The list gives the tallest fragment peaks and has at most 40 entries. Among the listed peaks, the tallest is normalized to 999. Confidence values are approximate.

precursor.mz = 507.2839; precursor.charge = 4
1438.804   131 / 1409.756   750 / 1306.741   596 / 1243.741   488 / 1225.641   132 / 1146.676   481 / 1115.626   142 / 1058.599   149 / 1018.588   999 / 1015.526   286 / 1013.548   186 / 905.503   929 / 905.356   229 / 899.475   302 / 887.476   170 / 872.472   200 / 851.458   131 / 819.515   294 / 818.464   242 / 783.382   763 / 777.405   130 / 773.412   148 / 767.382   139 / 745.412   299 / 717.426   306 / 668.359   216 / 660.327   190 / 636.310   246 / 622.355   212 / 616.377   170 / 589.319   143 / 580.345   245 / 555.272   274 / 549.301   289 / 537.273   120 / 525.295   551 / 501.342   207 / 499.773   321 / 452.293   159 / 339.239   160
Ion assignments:
501.34	y4
616.38	y5 +D
717.43	y6 +T
818.46	y7 +T
905.50	y8 +S
1018.59	y9 +L
1146.68	y10 +K
1243.74	y11 +P
555.27	b5
668.36	b6 +I
783.38	b7 +D
537.27	b5-H2O
339.24	internal PKL
622.36	internal PKAIDP
Possible peptides:
- (ac)-SEPKAIDPKLSTTDRVVK [99%]
Elemental formula: C88H152N24O30 | Mass error: -2.0 ppm | Explained intensity: 46% | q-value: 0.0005 | Species: Mus musculus | Residues the ladder does not order: S1-A5, R15-K18

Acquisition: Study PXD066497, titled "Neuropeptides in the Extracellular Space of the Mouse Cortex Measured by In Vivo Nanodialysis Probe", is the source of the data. Material from Mus musculus was analysed. Dialysate: collected in capillaries, C18 ZipTip cleanup. Tissue: three-step extraction (water, acidified acetone, 0.25% formic acid). nanoElute C18 column (75 µm x 150 mm), 0.1% formic acid/acetonitrile gradient, timsTOF Pro, DDA-PASEF or PRM-PASEF. Digestion protocol: none (no protease). Recorded on timsTOF Pro.